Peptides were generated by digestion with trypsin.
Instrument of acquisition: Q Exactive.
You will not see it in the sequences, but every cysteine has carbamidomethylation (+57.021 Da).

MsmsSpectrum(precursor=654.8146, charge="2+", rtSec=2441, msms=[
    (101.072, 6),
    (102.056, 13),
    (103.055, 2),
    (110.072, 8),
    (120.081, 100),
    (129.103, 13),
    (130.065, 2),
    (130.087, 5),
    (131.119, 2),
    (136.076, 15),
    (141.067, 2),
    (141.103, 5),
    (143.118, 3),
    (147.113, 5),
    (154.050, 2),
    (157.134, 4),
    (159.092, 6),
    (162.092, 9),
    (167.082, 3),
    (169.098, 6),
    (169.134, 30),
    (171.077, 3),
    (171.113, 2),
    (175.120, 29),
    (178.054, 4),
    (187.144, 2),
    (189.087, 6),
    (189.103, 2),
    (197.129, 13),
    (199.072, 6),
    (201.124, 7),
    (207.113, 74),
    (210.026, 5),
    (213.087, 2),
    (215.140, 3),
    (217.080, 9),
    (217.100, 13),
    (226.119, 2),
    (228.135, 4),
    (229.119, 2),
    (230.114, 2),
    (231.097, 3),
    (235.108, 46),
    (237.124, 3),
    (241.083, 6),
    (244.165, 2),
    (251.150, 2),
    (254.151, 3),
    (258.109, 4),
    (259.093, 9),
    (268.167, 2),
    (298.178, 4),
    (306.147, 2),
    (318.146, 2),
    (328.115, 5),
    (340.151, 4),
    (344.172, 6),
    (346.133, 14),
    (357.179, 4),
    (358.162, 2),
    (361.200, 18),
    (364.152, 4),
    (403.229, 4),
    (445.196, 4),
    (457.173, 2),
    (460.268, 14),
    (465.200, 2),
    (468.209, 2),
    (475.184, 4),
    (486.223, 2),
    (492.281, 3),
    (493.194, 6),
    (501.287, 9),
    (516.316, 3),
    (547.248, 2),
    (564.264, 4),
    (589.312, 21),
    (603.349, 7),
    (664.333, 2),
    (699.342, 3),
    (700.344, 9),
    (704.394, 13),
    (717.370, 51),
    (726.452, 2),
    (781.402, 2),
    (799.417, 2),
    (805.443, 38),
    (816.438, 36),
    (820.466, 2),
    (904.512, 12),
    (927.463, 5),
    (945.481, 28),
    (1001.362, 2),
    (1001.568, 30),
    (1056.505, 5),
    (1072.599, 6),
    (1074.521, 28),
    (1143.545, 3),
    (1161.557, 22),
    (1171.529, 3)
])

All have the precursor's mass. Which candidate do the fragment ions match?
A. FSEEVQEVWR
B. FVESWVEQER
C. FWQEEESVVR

Chosen: A (FSEEVQEVWR). Matched b and y fragment ions: 12 for A, 2 for B and 2 for C.

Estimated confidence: 99%
Matched peaks:
y1 175.120
y2 361.200
y3 460.268
y4 589.312
y5 717.370
y6 816.438
y7 945.481
y8 1074.521
y9 1161.557
b2 235.108
b3 364.152
b4 493.194
y2-17 344.172
y5-17 700.344
y6-17 799.417
y7-18 927.463
y8-18 1056.505
y9-18 1143.545
b2-18 217.100
b4-18 475.184
a2 207.113
a4 465.200
int EV-28 201.124
int VQ 228.135
int EV 229.119
int QE-28 230.114
int EE-28 231.097
int EE-18 241.083
int QE 258.109
int EE 259.093
int EEV-18 340.151
int EVQ 357.179
int EEV 358.162
int SEEV 445.196
int EEVQ 486.223
imm. Q 101.072
imm. E 102.056
imm. F 120.081
imm. W 159.092